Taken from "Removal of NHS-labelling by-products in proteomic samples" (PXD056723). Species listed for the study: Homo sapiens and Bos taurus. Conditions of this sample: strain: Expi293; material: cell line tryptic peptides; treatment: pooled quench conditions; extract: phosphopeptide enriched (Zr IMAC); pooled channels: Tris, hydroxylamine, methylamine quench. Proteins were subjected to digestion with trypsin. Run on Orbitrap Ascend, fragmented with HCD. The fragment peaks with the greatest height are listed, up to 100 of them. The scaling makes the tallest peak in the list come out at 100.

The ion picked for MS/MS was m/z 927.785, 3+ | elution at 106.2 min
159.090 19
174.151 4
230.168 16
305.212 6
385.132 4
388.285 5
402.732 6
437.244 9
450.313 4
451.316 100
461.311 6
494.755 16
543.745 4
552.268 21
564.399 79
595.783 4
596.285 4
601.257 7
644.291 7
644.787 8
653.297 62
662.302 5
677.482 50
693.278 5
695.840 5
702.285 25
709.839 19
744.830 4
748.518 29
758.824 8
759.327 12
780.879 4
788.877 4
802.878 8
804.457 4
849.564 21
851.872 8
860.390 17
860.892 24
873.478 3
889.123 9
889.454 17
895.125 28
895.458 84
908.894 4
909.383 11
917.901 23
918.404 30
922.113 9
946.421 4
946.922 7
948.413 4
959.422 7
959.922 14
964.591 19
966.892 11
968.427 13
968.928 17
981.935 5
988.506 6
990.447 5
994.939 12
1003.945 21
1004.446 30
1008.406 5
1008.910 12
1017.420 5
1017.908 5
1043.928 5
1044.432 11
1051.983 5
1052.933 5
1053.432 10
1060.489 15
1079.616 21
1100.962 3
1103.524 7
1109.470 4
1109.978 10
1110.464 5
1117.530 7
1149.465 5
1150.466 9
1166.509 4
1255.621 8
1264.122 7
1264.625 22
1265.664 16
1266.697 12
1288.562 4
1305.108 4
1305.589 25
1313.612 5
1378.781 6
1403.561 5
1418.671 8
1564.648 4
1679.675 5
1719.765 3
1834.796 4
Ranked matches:
* [TMTpro]-RGTGQS[Phospho]DDSDIWDDTALIK[TMTpro] | 99%
Modified residues: a TMTpro tag on the N-terminus, phosphorylation on S6 and a TMTpro tag on K19 | Chemical formula: C103[13C]14H188N27[15N]4O44P | Intensity explained: 79% | Protein match: Survival motor neuron protein (SMN1, Q16637) | Residues: 23-41 | Species: Homo sapiens
Fragment ions: y1 at 451.32, y2 at 564.40, y3 at 677.48, y4 at 748.52, y5 at 849.56, y6 at 964.59, y7 at 1079.62, y9 at 1378.78, b1 at 461.31, b5 at 804.46, b5^2 at 402.73, b7^2 at 543.75, b8^2 at 601.26, b10 at 1403.56, b10^2 at 702.29, b11^2 at 758.82, b12^2 at 851.87, b13^2 at 909.38, b14^2 at 966.89, b15^2 at 1017.42, b16^2 at 1052.93, b17^2 at 1109.47, b6-H3PO4 at 873.48, b6-H3PO4^2 at 437.24, b7-H3PO4 at 988.51, b7-H3PO4^2 at 494.76, b8-H3PO4 at 1103.52, b8-H3PO4^2 at 552.27, b9-H3PO4^2 at 595.78, b10-H3PO4 at 1305.59, b10-H3PO4^2 at 653.30, b10-H2O^2 at 693.28, b11-H3PO4 at 1418.67, b11-H3PO4^2 at 709.84, b12-H3PO4^2 at 802.88, b13-H3PO4 at 1719.77, b13-H3PO4^2 at 860.39, b14-H3PO4 at 1834.80, b14-H3PO4^2 at 917.90, b15-H3PO4^2 at 968.43, b15-H2O^2 at 1008.41, b15-NH3^2 at 1008.91, b16-H3PO4^2 at 1003.95, b16-H2O^2 at 1043.93, b17-H3PO4^2 at 1060.49, b17-NH3^2 at 1100.96, p-H3PO4^3 at 895.13, p-NH3^3 at 922.11, immonium W at 159.09, intact tag at 305.21, b9-H3PO4^2 isotope at 596.29, b11^2 isotope at 759.33, b13-H3PO4^2 isotope at 860.89, p-H3PO4^3 isotope at 895.46, b14-H3PO4^2 isotope at 918.40, b15-H3PO4^2 isotope at 968.93, b16-H3PO4^2 isotope at 1004.45, b16-H2O^2 isotope at 1044.43, b16^2 isotope at 1053.43, b17^2 isotope at 1109.98